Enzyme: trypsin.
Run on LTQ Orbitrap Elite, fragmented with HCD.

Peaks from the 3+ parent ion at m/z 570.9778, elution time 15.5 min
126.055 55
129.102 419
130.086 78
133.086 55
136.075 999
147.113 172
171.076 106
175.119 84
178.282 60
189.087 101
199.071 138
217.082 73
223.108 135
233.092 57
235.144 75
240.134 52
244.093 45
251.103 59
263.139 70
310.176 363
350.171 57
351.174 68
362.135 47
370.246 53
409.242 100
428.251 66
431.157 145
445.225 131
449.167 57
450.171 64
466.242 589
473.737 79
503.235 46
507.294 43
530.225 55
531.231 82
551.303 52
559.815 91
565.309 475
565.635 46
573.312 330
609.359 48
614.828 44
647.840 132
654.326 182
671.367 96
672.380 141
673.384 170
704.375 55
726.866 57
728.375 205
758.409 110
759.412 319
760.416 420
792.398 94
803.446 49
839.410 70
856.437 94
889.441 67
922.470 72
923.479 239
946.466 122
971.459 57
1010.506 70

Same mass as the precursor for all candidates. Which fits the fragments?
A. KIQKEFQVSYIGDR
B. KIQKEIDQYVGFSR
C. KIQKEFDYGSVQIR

Option B: KIQKEIDQYVGFSR. b and y ions matched in the spectrum: 2 for A, 8 for B and 2 for C.

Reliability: 0.99
Identified fragments: imm Y = 136.08, y4 = 466.24, y5 = 565.31, y6 = 728.38, y7 = 856.44, y1 = 175.12, y7-17 = 839.41, b7^2+ = 428.25, y8 = 971.46, y12-17^2+ = 726.87, b3 = 370.25, b10-17^2+ = 614.83